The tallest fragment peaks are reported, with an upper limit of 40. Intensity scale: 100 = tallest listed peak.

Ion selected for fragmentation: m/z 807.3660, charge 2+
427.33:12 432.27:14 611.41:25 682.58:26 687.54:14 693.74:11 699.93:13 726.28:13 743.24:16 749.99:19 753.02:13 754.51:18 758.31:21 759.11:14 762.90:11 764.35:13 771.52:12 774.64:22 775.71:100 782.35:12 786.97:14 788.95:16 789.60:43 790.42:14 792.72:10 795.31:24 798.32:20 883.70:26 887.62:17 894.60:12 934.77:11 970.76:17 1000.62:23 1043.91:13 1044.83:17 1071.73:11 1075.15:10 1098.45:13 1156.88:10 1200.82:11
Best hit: YSYEALEM[Oxidation]ALHDR
Assignment confidence: 99%
Mass error: -1.1 ppm; Bond coverage: 8 of 12; Measured neutral mass: 1612.717 Da
Peak annotations:
427.33 12 y3
432.27 14 ?
611.41 25 y5
682.58 26 y11^2
687.54 14 ?
693.74 11 ?
699.93 13 ?
726.28 13 ?
743.24 16 ?
749.99 19 ?
753.02 13 ?
754.51 18 ?
758.31 21 y6
759.11 14 ?
762.90 11 ?
764.35 13 ?
771.52 12 ?
774.64 22 ?
775.71 100 ?
782.35 12 ?
786.97 14 ?
788.95 16 ?
789.60 43 ?
790.42 14 ?
792.72 10 ?
795.31 24 ?
798.32 20 precursor-H2O^2
883.70 26 ?
887.62 17 y7
894.60 12 ?
934.77 11 ?
970.76 17 ?
1000.62 23 y8
1043.91 13 ?
1044.83 17 ?
1071.73 11 y9
1075.15 10 ?
1098.45 13 ?
1156.88 10 ?
1200.82 11 y10

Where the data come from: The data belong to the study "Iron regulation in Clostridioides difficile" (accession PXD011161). Species sampled: Clostridioides difficile 050-P50-2011. The sample: material: cells (cytoplasmic proteome); genotype: wild type; treatment: high iron; dose: 15 µM iron; time: exponential growth phase; medium: Clostridium difficile minimal medium (CDMM). The protease here was trypsin. MS/MS on LTQ Orbitrap Elite, fragmentation by CID. Expect fragment mass errors of up to 0.5 m/z.